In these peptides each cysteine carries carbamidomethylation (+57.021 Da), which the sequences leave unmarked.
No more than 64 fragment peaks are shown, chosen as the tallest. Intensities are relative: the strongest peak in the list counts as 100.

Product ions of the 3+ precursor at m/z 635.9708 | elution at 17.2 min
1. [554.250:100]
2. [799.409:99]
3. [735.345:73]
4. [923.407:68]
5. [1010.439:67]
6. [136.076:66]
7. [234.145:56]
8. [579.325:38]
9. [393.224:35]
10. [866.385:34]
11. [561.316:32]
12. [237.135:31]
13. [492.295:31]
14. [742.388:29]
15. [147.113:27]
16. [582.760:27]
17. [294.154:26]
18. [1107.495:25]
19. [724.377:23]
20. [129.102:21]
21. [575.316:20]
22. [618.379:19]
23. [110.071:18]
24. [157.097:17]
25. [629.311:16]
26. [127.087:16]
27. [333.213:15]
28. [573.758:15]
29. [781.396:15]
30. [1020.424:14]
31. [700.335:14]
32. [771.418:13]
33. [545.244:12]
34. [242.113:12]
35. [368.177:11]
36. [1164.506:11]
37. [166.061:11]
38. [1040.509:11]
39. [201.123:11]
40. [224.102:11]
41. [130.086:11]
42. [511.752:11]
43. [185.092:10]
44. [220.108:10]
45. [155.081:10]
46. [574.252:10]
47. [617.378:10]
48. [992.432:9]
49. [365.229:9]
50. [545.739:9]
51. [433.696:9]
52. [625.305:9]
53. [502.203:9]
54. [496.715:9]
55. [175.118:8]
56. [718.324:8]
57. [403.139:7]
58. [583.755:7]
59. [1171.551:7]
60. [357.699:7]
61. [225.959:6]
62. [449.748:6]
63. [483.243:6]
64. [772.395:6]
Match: VHGVVSYGPSGMCNQVSK - 99%
Modifications: only the fixed ones
Molecular formula: C80H128N24O26S2
Explained intensity: 88%
Bonds covered: 15 of 17
Precursor neutral mass: 1904.891 Da
Order not shown by the fragments: V1-H2, N14-Q15
Annotation:
1. [554.250:100] [y10^2]
2. [799.409:99] [b8]
3. [735.345:73] [y6]
4. [923.407:68] [y8]
5. [1010.439:67] [y9]
6. [136.076:66] [Y immonium]
7. [234.145:56] [y2]
8. [579.325:38] [b6]
9. [393.224:35] [b4]
10. [866.385:34] [y7]
11. [561.316:32] [b6-H2O]
12. [237.135:31] [b2]
13. [492.295:31] [b5]
14. [742.388:29] [b7]
15. [147.113:27] [y1]
16. [582.760:27] [y11^2]
17. [294.154:26] [b3]
18. [1107.495:25] [y10]
19. [724.377:23] [b7-H2O]
20. [129.102:21] [y1-H2O]
21. [575.316:20] [y5]
22. [618.379:19] [n/a]
23. [110.071:18] [H immonium]
24. [157.097:17] [int(GV)]
25. [629.311:16] [n/a]
26. [127.087:16] [int(GP-CO)]
27. [333.213:15] [y3]
28. [573.758:15] [y11-H2O^2]
29. [781.396:15] [b8-H2O]
30. [1020.424:14] [n/a]
31. [700.335:14] [n/a]
32. [771.418:13] [a8]
33. [545.244:12] [y10-H2O^2]
34. [242.113:12] [int(GPS)]
35. [368.177:11] [y6^2]
36. [1164.506:11] [y11]
37. [166.061:11] [n/a]
38. [1040.509:11] [b11]
39. [201.123:11] [n/a]
40. [224.102:11] [int(GPS-H2O)]
41. [130.086:11] [y1-NH3]
42. [511.752:11] [b11-H2O^2]
43. [185.092:10] [int(PS)]
44. [220.108:10] [n/a]
45. [155.081:10] [int(GP)]
46. [574.252:10] [y11-NH3^2]
47. [617.378:10] [n/a]
48. [992.432:9] [y9-H2O]
49. [365.229:9] [a4]
50. [545.739:9] [y10-NH3^2]
51. [433.696:9] [y7^2]
52. [625.305:9] [n/a]
53. [502.203:9] [n/a]
54. [496.715:9] [y9-H2O^2]
55. [175.118:8] [n/a]
56. [718.324:8] [y6-NH3]
57. [403.139:7] [int(CNQ)]
58. [583.755:7] [n/a]
59. [1171.551:7] [b12]
60. [357.699:7] [n/a]
61. [225.959:6] [n/a]
62. [449.748:6] [n/a]
63. [483.243:6] [b10-H2O^2]
64. [772.395:6] [n/a]

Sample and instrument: Taxonomy: Scophthalmus maximus. Turbot were injected intraperitoneally with PBS, live Edwardsiella piscicida EIB202, or inactivated EIB202 to test how immune stimulation changes the liver lipid droplet proteome. Liver lipid droplets were isolated 48 hours after injection and analysed by label-free quantitative proteomics. Experimental condition: material: liver lipid droplets; time: 48 hours post-injection; treatment: PBS injection (control). Digestion enzyme: trypsin. Acquisition: HCD on Q Exactive HF.